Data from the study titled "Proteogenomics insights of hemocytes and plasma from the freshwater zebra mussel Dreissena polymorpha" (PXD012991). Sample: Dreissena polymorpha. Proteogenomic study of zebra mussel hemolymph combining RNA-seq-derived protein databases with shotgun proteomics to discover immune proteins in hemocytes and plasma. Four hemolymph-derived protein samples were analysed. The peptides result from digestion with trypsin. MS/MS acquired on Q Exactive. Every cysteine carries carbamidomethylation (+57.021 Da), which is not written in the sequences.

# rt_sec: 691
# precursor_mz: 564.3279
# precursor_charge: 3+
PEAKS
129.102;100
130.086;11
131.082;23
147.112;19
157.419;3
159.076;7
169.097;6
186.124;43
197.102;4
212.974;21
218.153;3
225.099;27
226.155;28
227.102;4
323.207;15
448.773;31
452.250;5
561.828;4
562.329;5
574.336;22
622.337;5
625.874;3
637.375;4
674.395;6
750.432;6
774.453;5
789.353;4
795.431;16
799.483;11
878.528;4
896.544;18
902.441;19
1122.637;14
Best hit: SAGKPKPEPPKPAMKK, probability 99%
Molecular formula: C76H131N21O20S
Calculated monoisotopic mass: 1689.9600 Da
Error: +1.1 ppm
Intensity explained: 63%
Cleavages seen: 8 of 15
Protein: Uncharacterized protein (DPMN_130614, A0A9D4HBB2)
Position in protein: 145-160
Protein's organism: Dreissena polymorpha
Precursor neutral mass: 1689.962 Da
Order not fixed by the main ion series: S1-A2, G3-K4, P7-E8, P10-K11, P12-K15
Peaks accounted for: 129.102: y1-H2O, 448.773: y8++, 131.082: a2, 574.336: y5, 147.112: y1, 896.544: y8, 795.431: b8, 323.207: int(PKP), 1122.637: y10, 799.483: y7, 130.086: y1-NH3, 159.076: b2, 674.395: y12++, 452.250: int(PKPE), 622.337: int(PPKPAM), 562.329: y10++ isotope, 561.828: y10++, 625.874: y11++